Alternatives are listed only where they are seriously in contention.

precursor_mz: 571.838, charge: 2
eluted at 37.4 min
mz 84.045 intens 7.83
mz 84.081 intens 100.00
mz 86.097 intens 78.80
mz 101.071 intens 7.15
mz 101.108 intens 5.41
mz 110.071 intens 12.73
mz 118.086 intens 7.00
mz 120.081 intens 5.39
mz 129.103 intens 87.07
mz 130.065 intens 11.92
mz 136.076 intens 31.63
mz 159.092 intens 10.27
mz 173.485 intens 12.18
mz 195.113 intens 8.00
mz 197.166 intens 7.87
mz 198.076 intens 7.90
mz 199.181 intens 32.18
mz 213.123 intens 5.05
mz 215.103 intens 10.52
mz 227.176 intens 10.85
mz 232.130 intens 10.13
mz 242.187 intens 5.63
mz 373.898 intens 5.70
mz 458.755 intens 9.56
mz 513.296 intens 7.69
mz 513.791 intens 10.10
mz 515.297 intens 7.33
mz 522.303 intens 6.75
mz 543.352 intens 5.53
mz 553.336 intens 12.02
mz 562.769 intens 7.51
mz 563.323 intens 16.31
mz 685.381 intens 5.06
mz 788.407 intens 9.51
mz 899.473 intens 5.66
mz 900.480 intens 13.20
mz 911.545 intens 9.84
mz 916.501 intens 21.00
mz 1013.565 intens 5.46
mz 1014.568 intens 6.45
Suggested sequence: LLKKNWQNV
Chance of being right: 99%
Mods: none; Formula: C53H87N15O13; Backbone bonds with an ion: 6 of 8; From protein: Large ribosomal subunit protein uL1 (RPL10A, P62906); Order not shown by the fragments: N5-Q7
Explained peaks: 84.08: imm. K-NH3 | 86.10: imm. L/I | 199.18: a2 | 916.50: y7 | 563.32: p-NH3²⁺ | 227.18: b2 | 215.10: y2-NH3 | 159.09: imm. W | 232.13: y2 | 911.55: b7 | 458.76: y7²⁺ | 788.41: y6 | 84.05: imm. Q-NH3 | 513.30: b8²⁺ | 515.30: y8²⁺ | 101.07: imm. Q | 118.09: y1 | 899.47: y7-NH3 | 242.19: b4²⁺ | 101.11: imm. K

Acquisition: The sample originates from Homo sapiens. Sample conditions: run type: fraction series; strain: SK-N-MC expressing HLA-A*02:01; material: cells; health: Ewing sarcoma; treatment: interferon gamma; dose: 100 IU/mL; time: 24 h; extract: HLA class I peptides (bb7.2 immunoprecipitation); fraction: 6. Undigested sample; no protease applied. Mass spectrometer: Orbitrap Fusion. Fragmentation method: HCD.